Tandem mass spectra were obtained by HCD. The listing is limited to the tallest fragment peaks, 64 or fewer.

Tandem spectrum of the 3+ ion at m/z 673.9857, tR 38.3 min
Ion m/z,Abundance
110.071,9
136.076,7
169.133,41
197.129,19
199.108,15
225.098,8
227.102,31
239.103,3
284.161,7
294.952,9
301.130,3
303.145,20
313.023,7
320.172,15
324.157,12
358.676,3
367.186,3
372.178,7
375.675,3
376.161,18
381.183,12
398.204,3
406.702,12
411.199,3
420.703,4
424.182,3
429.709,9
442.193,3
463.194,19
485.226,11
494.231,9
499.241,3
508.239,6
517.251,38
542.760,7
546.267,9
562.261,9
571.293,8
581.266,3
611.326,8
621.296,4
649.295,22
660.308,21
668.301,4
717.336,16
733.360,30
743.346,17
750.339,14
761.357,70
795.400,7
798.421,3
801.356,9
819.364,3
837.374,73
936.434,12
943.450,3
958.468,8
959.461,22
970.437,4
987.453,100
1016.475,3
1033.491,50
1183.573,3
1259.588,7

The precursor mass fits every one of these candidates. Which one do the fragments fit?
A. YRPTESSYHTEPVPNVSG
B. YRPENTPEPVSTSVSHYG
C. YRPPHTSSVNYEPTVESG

B, YRPENTPEPVSTSVSHYG. Matched b and y fragment ions: 3 for A, 22 for B and 1 for C.

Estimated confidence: 0.99
Matched peaks:
immonium H 110.071
immonium Y 136.076
internal-PV-CO 169.133
internal-PV 197.129
internal-TP 199.108
internal-SH 225.098
internal-PE 227.102
y2 239.103
internal-PVS 284.161
internal-HY 301.130
b2-NH3 303.145
b2 320.172
internal-PEP 324.157
b6-H2O++ 372.178
y7++ 375.675
y3 376.161
b6++ 381.183
internal-SVSH 411.199
b7-H2O++ 420.703
b7++ 429.709
internal-PENT 442.193
y4 463.194
b8-H2O++ 485.226
b8++ 494.231
y10++ 517.251
b9++ 542.760
b4 546.267
y5 562.261
y12-H2O++ 621.296
y6 649.295
b5 660.308
a6 733.360
b6-H2O 743.346
y7 750.339
b6 761.357
y8-H2O 819.364
y8 837.374
y9 936.434
a8 959.461
b8 987.453
y10 1033.491
b10 1183.573
y12 1259.588